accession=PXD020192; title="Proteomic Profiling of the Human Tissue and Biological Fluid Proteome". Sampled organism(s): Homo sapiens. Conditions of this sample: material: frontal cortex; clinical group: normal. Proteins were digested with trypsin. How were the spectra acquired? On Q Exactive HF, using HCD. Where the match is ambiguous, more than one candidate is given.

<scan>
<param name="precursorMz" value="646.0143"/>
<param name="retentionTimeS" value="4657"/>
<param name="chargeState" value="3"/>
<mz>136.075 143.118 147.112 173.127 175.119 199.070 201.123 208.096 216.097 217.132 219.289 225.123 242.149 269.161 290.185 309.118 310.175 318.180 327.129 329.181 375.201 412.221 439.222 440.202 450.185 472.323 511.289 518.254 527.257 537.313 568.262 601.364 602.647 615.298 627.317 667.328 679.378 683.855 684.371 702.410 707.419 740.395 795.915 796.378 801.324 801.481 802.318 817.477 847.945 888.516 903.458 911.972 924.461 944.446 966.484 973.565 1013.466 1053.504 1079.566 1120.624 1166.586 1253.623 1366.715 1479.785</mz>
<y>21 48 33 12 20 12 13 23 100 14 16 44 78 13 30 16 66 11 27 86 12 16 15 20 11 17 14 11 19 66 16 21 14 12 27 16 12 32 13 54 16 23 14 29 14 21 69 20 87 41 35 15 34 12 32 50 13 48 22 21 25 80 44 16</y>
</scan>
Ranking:
1. LQSQLLSLEKEVEEYK - 50%
2. LQSQLLSIEKEVEEYK - 50%
Explained peaks under the best match:
147.112,y1
310.175,y2
439.222,y3
568.262,y4
667.328,y5
796.378,y6
924.461,y7
1053.504,y8
527.257,y8++
1166.586,y9
1253.623,y10
627.317,y10++
1366.715,y11
683.855,y11++
1479.785,y12
740.395,y12++
847.945,y14++
911.972,y15++
242.149,b2
329.181,b3
518.254,y8-H2O++
795.915,y13-NH3++
903.458,y15-NH3++
225.123,b2-NH3
173.127,int LS-CO
201.123,int LS
216.097,int QS
136.075,immonium Y
Probable second peptide in the scan: RPSANC[Carbamidomethyl]DPFSVTEALIR/3 at m/z 644.99, with y1 175.119, y4 472.323, y5 601.364, y6 702.410, b7 801.324, y7 801.481, y8 888.516